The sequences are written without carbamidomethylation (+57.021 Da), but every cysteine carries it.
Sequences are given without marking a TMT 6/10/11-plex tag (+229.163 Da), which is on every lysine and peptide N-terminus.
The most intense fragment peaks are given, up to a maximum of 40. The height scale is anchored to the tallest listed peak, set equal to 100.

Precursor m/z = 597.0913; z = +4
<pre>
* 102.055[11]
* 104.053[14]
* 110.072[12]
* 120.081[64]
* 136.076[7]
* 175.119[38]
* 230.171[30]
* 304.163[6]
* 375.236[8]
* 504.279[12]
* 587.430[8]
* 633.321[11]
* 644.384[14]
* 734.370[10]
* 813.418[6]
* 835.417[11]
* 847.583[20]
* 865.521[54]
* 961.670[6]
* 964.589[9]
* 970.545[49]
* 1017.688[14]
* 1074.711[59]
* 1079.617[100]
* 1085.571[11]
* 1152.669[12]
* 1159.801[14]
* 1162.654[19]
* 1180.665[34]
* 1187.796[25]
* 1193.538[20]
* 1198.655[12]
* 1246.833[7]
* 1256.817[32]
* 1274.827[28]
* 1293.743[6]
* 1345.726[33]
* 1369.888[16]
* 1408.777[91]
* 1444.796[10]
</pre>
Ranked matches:
* KLFIGGLSFETTEESLR: 99%
Modifications: only the fixed ones
Formula: C103[13C]8H179N23[15N]2O32
Matched intensity: 43%
Protein: Heterogeneous nuclear ribonucleoproteins A2/B1 (HNRNPA2B1, P22626)
Position in protein: 22-38
Species: Homo sapiens
Measured neutral mass: 2384.336 Da
Fragment matches:
* 102.055 = immonium E
* 120.081 = immonium F
* 175.119 = y1
* 230.171 = cleaved tag
* 375.236 = y3
* 504.279 = y4
* 587.430 = b1
* 633.321 = y5
* 734.370 = y6
* 835.417 = y7
* 847.583 = b3
* 1017.688 = b5
* 1074.711 = b6
* 1159.801 = a7
* 1187.796 = b7
* 1246.833 = a8
* 1256.817 = b8-H2O
* 1274.827 = b8

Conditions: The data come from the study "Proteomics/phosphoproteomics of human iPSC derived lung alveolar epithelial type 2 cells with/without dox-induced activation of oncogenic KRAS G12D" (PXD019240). The sample comes from Homo sapiens. Recorded for this sample: strain: iPSC line with NKX2-1 GFP and SFTPC tdTomato reporters; material: iPSC-derived alveolar epithelial type 2 cells; genotype: doxycycline-inducible KRAS G12D in AAVS1; extract: whole proteome; tmt mix: doxycycline vs vehicle. The sample was digested using trypsin. These spectra were measured on Q Exactive HF-X. The peak lists were processed by MaxQuant, which moves fragments of known charge to their 1+ m/z.